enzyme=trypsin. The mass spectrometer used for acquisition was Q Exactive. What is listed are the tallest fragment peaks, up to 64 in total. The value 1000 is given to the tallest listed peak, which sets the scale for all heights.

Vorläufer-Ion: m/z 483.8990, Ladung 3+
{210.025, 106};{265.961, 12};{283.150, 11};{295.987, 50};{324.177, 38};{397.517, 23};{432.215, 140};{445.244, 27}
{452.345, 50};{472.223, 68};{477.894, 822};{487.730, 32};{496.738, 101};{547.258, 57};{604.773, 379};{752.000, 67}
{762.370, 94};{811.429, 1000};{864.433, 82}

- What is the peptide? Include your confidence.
  QLDTETDTDKQR, probability 0.99

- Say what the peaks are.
  324.177 = y5^2+; 432.215 = y7^2+; 477.894 = prec-H2O^3+; 487.730 = y8-H2O^2+; 496.738 = y8^2+; 547.258 = y9^2+; 604.773 = y10^2+; 762.370 = y6

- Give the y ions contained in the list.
  y5, y6, y7, y8, y9 and y10.